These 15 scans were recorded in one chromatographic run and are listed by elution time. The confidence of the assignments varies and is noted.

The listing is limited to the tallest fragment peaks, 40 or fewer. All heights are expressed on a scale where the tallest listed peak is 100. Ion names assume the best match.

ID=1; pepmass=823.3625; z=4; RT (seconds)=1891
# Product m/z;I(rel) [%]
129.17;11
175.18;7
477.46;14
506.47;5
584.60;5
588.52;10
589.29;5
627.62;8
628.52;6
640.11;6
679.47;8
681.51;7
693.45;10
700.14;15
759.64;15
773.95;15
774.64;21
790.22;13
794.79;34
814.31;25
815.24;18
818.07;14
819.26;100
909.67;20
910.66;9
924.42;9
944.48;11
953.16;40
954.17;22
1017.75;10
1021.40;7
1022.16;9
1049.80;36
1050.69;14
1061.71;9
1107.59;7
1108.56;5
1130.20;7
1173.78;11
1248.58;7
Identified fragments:
y1	175.18
y8^2+	477.46
y16^2+	909.67
y17^2+	953.16
y18^2+	1021.40
y18^3+	681.51
y20^2+	1130.20
y21^2+	1173.78
b6	588.52
b10	944.48
b13	1248.58
b14^2+	693.45
b20^3+	679.47
b27^3+	924.42
Potential peptides:
* DRMGGAITAASCNHSSSMEEGEDSTFVTSRR selected as M+1 (90%)
Modified residues: none

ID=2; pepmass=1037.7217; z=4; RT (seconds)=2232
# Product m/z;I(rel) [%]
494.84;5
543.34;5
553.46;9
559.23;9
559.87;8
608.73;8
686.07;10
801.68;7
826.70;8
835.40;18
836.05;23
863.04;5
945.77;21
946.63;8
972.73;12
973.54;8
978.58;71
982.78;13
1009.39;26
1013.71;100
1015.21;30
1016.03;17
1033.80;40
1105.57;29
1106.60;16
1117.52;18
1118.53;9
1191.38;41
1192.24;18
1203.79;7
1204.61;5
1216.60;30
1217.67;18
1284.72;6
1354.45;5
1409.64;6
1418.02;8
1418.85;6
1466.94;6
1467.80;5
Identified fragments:
y9	1105.57
y9^2+	553.46
y11^2+	686.07
y14^2+	835.40
y21^2+	1203.79
y24^2+	1354.45
y26^2+	1466.94
b10^2+	494.84
b11	1117.52
b11^2+	559.23
b12	1216.60
b12^2+	608.73
b24-H3PO4^2+	1191.38
b29-H3PO4^3+	982.78
y26^3+ or y27-H3PO4^3+	978.58
b29^3+ or b30-H3PO4^3+	1015.21
prec-H3PO4^4+	1013.71
y9 isotope	1106.60
b11 isotope	1118.53
b12 isotope	1217.67
Potential peptides:
* TDRAGAEASEEVPQTSLSSARPGT(ph)PSDHQPQEATQFER (20%)
* TDRAGAEASEEVPQTSLS(ph)SARPGTPSDHQPQEATQFER (20%)
* TDRAGAEASEEVPQTSLSS(ph)ARPGTPSDHQPQEATQFER (20%)
* TDRAGAEASEEVPQTS(ph)LSSARPGTPSDHQPQEATQFER (15%)
* another sequence or form (25%)

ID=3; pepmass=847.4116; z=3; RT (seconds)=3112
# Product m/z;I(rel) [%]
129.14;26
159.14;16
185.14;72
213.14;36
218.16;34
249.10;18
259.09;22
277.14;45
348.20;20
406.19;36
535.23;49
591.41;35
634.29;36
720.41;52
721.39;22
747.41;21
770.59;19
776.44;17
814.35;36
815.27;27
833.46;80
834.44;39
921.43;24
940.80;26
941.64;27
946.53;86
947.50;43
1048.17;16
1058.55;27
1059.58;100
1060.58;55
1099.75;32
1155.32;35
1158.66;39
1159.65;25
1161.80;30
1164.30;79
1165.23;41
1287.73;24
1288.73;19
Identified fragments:
y2	218.16
y8	921.43
y9	1058.55
y16^2+	940.80
y18^2+	1048.17
y19^2+	1099.75
y20^2+	1164.30
y20^3+	776.44
y21^3+	814.35
b2	213.14
b20^2+	1161.80
y1-H2O	129.14
b18-H2O^2+	1059.58
a2	185.14
Potential peptides:
* VIECDVVKDYAFVHMEKEADAK selected as M+1 (90%)
Modified residues: none

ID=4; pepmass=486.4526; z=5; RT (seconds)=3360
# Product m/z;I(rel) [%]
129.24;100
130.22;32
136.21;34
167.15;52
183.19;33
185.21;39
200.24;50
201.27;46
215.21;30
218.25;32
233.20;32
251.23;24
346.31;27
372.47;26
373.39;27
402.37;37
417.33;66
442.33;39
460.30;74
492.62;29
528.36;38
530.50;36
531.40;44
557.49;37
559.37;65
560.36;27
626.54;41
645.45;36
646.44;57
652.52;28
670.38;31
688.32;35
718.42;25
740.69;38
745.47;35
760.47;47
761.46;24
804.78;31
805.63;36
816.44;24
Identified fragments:
y2	218.25
y3	346.31
y4	417.33
y5	530.50
y6	645.45
y7	760.47
y10^3+	372.47
y11^2+	626.54
y13^2+	740.69
b2	200.24
b4	460.30
b5	559.37
b6	688.32
b5 isotope	560.36
y7 isotope	761.46
Potential peptides:
* KAMEVEMEDLHLQIDDIAKAK selected as M+1 (99%)
Modified residues: none

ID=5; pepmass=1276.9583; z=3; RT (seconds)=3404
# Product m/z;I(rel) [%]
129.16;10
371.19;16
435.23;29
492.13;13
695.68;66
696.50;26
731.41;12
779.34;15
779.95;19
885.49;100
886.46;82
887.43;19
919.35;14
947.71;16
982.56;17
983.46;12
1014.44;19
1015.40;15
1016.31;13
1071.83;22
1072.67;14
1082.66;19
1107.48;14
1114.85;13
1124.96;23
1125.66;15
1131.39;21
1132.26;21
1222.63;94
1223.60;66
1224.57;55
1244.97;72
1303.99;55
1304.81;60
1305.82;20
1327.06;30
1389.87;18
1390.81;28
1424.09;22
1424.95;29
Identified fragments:
y3	371.19
y10	1082.66
y13	1389.87
y13^2+	695.68
y21^2+	1124.96
y25^2+	1327.06
y27^2+	1424.09
b3	435.23
b6	731.41
b17^2+	947.71
b8-H3PO4	885.49
b9-H3PO4	982.56
a1 or y1-H2O	129.16
b9-H3PO4^2+ or b8^2+	492.13
Potential peptides:
* RYDPAQAT(ph)PPPPPLPSQYSQPAPPLSSSSLHIHSK (80%)
* another sequence or form (20%)

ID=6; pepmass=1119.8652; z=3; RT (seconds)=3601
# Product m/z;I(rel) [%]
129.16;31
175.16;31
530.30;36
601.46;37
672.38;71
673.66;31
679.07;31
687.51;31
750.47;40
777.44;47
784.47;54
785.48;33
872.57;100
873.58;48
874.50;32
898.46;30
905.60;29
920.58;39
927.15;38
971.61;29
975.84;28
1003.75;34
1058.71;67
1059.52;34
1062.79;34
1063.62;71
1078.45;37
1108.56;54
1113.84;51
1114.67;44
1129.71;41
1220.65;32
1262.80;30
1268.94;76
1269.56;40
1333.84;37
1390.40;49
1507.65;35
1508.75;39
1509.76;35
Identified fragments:
y1	175.16
y4	530.30
y5	601.46
y6	672.38
y8	872.57
y9	971.61
y10	1058.71
y13^2+	687.51
y22^2+	1268.94
y24^3+	927.15
prec-H2O^3+	1113.84
y8 isotope	873.58
y10 isotope	1059.52
Potential peptides:
* GLSASYLEPDRYDEEEEGEESVSLAAIKNR selected as M+1 (30%)
* GLSASYLEPDR(cit)YDEEEEGEESVSLAAIKNR (5%)
* another sequence or form (65%)

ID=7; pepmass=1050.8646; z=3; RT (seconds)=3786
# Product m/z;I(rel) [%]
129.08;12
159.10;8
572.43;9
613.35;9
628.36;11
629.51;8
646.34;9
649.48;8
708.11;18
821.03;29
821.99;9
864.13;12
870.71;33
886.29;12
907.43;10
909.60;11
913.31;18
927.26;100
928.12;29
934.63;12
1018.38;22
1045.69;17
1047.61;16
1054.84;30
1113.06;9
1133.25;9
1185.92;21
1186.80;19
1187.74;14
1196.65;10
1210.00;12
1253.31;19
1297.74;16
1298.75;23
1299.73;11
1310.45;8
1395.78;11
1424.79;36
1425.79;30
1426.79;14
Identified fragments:
y6	646.34
y11^2+	572.43
y13	1297.74
y13^2+	649.48
b11^2+	708.11
b13^2+	821.03
b14^2+	870.71
b15^2+	927.26
y6-H2O	628.36
a1 or y1-H2O	129.08
Potential peptides:
* RIPRFEEVEEEPEVIPGPPSESPGMLTK selected as M+1 (35%)
* another sequence or form (65%)

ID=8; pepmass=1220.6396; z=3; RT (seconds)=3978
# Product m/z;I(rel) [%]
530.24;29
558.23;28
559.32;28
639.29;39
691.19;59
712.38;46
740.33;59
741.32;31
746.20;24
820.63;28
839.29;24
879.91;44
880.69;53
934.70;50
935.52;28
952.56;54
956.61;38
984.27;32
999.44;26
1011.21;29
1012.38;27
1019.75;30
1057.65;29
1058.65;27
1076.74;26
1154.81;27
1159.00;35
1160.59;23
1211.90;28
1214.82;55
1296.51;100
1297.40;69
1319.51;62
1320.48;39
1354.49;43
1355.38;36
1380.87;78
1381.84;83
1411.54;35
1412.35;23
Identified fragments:
y8	956.61
y9	1057.65
y12	1380.87
y25^2+	1354.49
b9	952.56
b18^2+	934.70
b19^2+	984.27
b20^2+	1019.75
y12 isotope	1381.84
Potential peptides:
* SISYSSQKAPSGVSETEEVALQPLLTPKDEVQLK selected as M+1 (45%)
* SISYSSQKAPSGVSETEEVALQ(deam)PLLTPKDEVQLK (10%)
* another sequence or form (45%)

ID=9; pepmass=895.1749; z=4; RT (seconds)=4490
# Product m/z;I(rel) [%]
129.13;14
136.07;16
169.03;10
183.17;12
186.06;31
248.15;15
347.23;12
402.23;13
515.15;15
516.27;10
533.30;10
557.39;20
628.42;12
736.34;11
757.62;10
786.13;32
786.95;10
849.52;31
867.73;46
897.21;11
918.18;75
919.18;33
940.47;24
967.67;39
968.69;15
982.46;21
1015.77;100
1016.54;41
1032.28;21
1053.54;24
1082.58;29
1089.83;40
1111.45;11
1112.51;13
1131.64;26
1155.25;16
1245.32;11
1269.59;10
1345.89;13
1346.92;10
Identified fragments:
y2	248.15
y3	347.23
y5	557.39
y14^2+	786.13
y15^2+	867.73
y16^2+	918.18
y17^2+	967.67
y19^2+	1089.83
y20^2+	1155.25
y23^2+	1345.89
y24^3+	940.47
y26^3+	1015.77
y27^3+	1053.54
y28^3+	1082.58
y29^3+	1131.64
b2	186.06
b5	533.30
y1-H2O	129.13
b2-NH3	169.03
b4-H2O	402.23
b5-H2O	515.15
y13^2+ or b13^2+	757.62
y18^2+ or b18^2+	1032.28
imm. Y	136.07
Potential peptides:
* ANFSLPEKCDYMDEVTYGELEKEEAQPIVTK selected as M+1 (90%)
Modified residues: none

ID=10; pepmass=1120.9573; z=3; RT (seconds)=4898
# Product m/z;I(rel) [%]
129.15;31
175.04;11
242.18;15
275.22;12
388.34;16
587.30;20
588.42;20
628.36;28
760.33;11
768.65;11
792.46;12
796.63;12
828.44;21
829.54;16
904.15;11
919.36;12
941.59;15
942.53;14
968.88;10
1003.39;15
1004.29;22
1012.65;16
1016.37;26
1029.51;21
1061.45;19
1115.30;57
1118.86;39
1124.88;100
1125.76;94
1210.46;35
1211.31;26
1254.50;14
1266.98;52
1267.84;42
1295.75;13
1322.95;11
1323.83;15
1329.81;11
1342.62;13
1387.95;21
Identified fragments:
y2	275.22
y3	388.34
y5	588.42
y9	1029.51
y17^2+	968.88
y19^2+	1061.45
y20^2+	1118.86
y22^2+	1210.46
y23^2+	1266.98
y24^2+	1323.83
y25^2+	1387.95
b2	242.18
b5	587.30
b7	828.44
b8	941.59
b9	1012.65
y1-H2O	129.15
y16^2+ or b25-H2O^3+	919.36
prec-H2O^3+	1115.30
Potential peptides:
* LKETDQILAINGQVLDQTITHQ(deam)QAISILQK (40%)
* LKETDQILAINGQVLDQTITHQQ(deam)AISILQK (35%)
* LKETDQILAINGQVLDQTITHQQAISILQK selected as M+1 (10%)
* another sequence or form (15%)

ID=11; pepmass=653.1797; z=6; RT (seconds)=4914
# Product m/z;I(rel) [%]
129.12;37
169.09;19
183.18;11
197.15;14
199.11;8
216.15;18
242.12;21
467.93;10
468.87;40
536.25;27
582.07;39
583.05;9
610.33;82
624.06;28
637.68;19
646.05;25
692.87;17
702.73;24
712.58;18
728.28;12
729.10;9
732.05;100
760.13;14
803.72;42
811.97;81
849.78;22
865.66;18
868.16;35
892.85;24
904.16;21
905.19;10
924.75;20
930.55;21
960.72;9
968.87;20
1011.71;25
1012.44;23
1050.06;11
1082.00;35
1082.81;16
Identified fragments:
y4	536.25
y7^2+	467.93
y9^2+	582.07
y10^2+	646.05
y12^2+	760.13
y13^2+	803.72
y14^2+	868.16
y21^3+	849.78
y22^3+	892.85
y23^3+	930.55
y25^3+	1011.71
y27^3+	1082.00
b17^2+	904.16
b3-H2O	242.12
b18-H2O^2+	960.72
Potential peptides:
* GTTPVSKPLEDIEARPDMQLESDLKLDRLETFLR selected as M+1 (98%)
Modified residues: none

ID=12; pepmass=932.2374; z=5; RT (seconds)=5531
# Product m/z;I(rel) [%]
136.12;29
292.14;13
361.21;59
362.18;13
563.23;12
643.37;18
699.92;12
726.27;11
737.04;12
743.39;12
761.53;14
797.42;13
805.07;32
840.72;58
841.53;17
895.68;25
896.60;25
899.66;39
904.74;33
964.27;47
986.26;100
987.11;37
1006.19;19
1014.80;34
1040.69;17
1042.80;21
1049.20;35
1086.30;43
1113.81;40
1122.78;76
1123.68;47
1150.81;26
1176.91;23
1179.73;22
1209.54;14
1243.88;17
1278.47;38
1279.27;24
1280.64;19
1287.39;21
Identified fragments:
y2	361.21
y4	563.23
y5	726.27
y6	797.42
y10	1209.54
y11	1280.64
y15^2+	840.72
y16^2+	904.74
y17^2+	986.26
y18^2+	1042.80
y19^2+	1086.30
y20^2+	1150.81
b8	895.68
b15^2+	899.66
b16^2+	964.27
b17^2+	1014.80
b21^2+	1243.88
b22^2+	1287.39
b22-H2O^2+	1278.47
y13^2+ or y20-H2O^3+	761.53
y9 or b19^2+	1122.78
imm. Y	136.12
y2 isotope	362.18
Potential peptides:
* SPILLHPHWDQDTEQETSELESLYQASLQASSHTAYSDWR selected as M+1 (75%)
* another sequence or form (25%)

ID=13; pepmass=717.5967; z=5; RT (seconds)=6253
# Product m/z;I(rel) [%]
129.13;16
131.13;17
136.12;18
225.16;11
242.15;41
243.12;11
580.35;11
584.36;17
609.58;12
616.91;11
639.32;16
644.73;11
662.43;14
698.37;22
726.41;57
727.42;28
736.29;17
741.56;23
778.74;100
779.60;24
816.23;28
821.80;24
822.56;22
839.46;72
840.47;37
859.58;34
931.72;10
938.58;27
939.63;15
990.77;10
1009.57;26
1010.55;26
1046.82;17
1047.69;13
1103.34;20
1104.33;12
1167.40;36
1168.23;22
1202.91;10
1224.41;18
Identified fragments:
y5	639.32
y6	726.41
y7	839.46
y8	938.58
y9	1009.57
y17^2+	1010.55
b2	242.15
b6	662.43
b11^2+	609.58
b20^2+	1167.40
b20^3+	778.74
b21^3+	816.23
y1-H2O	129.13
b2-NH3	225.16
b19^2+ or b29^3+	1103.34
imm. Y	136.12
y6 isotope	727.42
y7 isotope	840.47
y8 isotope	939.63
Potential peptides:
* LQLGLHLQGKEPSYLERLEQLQAVLSSYLEK selected as M+1 (70%)
* LQLGLHLQGKEPSYLERLEQ(deam)LQAVLSSYLEK (10%)
* another sequence or form (20%)

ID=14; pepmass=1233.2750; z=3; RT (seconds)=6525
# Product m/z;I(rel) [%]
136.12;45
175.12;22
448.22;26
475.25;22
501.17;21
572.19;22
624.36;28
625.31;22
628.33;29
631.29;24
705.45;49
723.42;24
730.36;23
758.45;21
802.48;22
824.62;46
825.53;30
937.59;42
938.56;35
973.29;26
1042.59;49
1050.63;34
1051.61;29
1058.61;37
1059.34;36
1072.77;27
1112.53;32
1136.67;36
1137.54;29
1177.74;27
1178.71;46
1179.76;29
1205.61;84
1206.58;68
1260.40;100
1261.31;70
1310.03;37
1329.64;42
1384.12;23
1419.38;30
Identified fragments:
y1	175.12
y5	624.36
y6	723.42
y7	824.62
y8	937.59
y9	1050.63
y10	1178.71
b21^2+	1260.40
y6-H2O or b6	705.45
b7 or y14^2+	802.48
imm. Y	136.12
y7 isotope	825.53
y10 isotope	1179.76
Potential peptides:
* MVLTEMPYHSEEEEEQMAQILQILTVHAQLR selected as M+1 (90%)
Modified residues: none

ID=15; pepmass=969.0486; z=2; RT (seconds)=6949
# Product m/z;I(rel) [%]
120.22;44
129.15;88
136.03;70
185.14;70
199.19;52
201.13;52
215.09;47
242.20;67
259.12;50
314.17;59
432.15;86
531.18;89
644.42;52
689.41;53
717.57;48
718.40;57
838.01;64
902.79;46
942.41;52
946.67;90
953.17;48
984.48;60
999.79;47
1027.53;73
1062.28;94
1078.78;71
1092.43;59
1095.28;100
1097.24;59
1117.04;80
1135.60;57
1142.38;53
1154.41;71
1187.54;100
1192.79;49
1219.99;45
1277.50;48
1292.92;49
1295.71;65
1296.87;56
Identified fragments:
y6	718.40
y8	984.48
b2	242.20
Potential peptides:
* QITVAINVLHEHGIVHR selected as M+1 (50%)
* LLGLGGRWAAGLWPGRTR (5%)
* another sequence or form (45%)

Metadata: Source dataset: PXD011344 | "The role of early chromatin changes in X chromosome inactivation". Sample organism: Mus musculus. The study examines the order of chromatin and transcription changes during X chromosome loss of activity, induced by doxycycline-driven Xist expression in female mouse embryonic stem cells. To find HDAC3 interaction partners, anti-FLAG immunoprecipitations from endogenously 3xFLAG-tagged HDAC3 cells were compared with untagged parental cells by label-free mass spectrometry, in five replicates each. Digestion: trypsin. Spectra were acquired by HCD fragmentation; the instrument was Orbitrap Fusion. Fragment masses are of low resolution, good to about 0.5 m/z.